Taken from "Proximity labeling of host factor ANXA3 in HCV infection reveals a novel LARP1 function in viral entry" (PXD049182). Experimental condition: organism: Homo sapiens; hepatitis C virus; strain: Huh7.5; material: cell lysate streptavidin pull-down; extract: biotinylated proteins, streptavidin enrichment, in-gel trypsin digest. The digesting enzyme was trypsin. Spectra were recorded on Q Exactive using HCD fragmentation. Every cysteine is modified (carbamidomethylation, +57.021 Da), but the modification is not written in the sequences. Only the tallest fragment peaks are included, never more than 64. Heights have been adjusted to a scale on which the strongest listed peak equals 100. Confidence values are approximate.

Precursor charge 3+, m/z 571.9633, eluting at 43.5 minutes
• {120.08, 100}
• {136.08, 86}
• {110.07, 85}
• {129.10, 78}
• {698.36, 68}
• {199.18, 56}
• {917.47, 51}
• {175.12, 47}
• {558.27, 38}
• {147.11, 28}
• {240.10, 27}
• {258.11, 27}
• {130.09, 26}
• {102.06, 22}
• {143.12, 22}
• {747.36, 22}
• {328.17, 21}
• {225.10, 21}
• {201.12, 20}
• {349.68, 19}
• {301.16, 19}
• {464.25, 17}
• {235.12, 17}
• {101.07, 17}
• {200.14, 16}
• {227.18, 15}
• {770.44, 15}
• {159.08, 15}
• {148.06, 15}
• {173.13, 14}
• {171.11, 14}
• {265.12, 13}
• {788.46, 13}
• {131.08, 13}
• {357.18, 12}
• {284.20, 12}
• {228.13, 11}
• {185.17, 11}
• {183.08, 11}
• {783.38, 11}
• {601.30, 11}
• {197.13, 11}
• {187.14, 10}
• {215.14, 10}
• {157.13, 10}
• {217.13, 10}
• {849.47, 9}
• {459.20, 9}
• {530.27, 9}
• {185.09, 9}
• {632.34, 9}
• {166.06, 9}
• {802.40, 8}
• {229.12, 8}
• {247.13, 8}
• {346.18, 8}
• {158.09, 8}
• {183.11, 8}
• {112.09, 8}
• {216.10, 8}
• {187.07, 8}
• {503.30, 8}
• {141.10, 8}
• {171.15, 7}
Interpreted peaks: 175.12 (y1 +R), 464.25 (y4 +STT), 601.30 (y5 +H), 301.16 (y5^2), 698.36 (y6 +P), 349.68 (y6^2), 225.10 (b2 +HS), 459.20 (b4 +SF), 558.27 (b5 +V), 328.17 (b6^2 +P), 802.40 (b7 +F), 158.09 (y1-NH3), 530.27 (a5), 346.18 (internal PFT), 110.07 (imm. H), 112.09 (imm. R-NH3), 120.08 (imm. F)
Best match: HSSFVPFTIPHSTTR (prob. 0.99)
Modified residues: none
Molecular formula: C78H116N22O22
Calculated monoisotopic mass: 1712.8635 Da
Error: +2.7 ppm
Bond coverage: 9 of 14
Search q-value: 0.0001
Protein: Cytochrome P450 1A1 (CYP1A1, P04798)
Observed mass: 1712.868 Da
Stretches of unproven order: H1-S2, S3-F4, T8-I9, S12-T14